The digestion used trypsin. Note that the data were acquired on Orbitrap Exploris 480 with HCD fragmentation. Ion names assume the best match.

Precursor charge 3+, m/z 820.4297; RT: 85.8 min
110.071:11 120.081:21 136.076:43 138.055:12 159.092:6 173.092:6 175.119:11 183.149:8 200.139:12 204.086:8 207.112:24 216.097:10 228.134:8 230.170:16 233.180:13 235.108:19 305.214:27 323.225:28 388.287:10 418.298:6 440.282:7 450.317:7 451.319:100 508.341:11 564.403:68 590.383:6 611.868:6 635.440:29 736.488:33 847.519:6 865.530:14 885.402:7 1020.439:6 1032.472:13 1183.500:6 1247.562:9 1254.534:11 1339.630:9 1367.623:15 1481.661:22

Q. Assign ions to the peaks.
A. {"y1": 451.319, "y2": 564.403, "y3": 635.440, "y4": 736.488, "y5": 865.530, "b2": 235.108, "b10": 1183.500, "b11": 1254.534, "b12": 1367.623, "b13": 1481.661, "y5-H2O": 847.519, "a2": 207.112, "a12": 1339.630, "TA internal": 173.092, "LN-CO internal": 200.139, "TN internal": 216.097, "LN internal": 228.134, "imm(F)": 120.081, "imm(Y)": 136.076, "cleaved tag": 305.214}

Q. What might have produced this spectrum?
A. AYTNFDAERDALNIETAIK(tmtpro) (99%)